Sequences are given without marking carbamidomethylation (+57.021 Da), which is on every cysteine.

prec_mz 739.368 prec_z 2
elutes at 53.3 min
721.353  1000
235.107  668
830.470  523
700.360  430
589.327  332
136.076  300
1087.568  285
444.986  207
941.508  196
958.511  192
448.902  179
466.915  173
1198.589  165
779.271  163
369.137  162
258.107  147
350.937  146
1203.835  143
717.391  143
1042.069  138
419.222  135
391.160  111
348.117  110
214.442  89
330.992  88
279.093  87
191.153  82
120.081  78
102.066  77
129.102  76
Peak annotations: 419.222 = y4 | 589.327 = y6 +GL | 717.391 = y7 +Q | 830.470 = y8 +L | 1087.568 = y10 +EQ | 391.160 = b3 +DFQ | 129.102 = y1-H2O | 700.360 = y7-NH3 | 941.508 = y9-NH3 | 235.107 = a2 | 258.107 = int(QE) | 120.081 = imm F
Leading candidate: DFQEQLQGLNTGK
Confidence: 90%
PTMs: none | Theoretical neutral mass: 1476.7209 Da | Explained intensity: 47% | Protein match: Nucleoporin Nup54 alpha-helical domain-containing protein (GSPATT00035515001, A0C6G9) | Location: 248-260 | Protein's organism: Paramecium tetraurelia | Stretches of unproven order: D1-Q3, E4-Q5, G8-L9, N10-K13

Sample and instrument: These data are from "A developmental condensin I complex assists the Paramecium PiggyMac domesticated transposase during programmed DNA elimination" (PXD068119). Sample organism: Paramecium tetraurelia. The sample was digested using trypsin. Measurements were performed with timsTOF Pro 2 as the instrument.